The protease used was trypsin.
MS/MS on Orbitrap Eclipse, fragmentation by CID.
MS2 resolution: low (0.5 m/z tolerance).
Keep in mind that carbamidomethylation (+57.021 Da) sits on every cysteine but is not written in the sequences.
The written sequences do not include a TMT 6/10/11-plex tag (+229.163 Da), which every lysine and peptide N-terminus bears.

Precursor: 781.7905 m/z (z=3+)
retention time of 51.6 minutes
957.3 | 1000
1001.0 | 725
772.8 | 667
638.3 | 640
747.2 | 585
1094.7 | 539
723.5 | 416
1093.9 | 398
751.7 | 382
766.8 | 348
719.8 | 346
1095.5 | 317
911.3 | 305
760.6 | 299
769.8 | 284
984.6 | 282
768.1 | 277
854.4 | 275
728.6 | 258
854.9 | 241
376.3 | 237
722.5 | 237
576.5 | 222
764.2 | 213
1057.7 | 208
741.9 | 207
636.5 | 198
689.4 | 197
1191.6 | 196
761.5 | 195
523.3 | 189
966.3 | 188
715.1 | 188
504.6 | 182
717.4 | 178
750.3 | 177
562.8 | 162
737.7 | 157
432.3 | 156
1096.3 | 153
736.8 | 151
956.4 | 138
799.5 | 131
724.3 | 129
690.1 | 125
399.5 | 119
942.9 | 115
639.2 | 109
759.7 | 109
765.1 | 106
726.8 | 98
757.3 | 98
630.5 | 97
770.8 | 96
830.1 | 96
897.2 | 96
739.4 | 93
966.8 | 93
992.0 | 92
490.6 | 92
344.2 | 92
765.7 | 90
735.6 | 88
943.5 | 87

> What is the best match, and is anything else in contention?
NPKPLGSPQSQDLFK - firm, 99%

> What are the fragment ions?
1001.0 = y14^2+, 1094.7 = y7, 751.7 = y4, 911.3 = b13^2+, 984.6 = b14^2+, 854.4 = b12^2+, 376.3 = y1, 636.5 = y3, 689.4 = b9^2+, 1191.6 = y8, 523.3 = y2, 966.8 = y6, 344.2 = b1

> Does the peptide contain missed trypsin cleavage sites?
None present.

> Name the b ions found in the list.
b1, b9, b12, b13 and b14.

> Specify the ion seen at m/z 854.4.
The peak at m/z 854.4 is b12^2+: the first 12 residues (NPKPLGSPQSQD), charge 2+.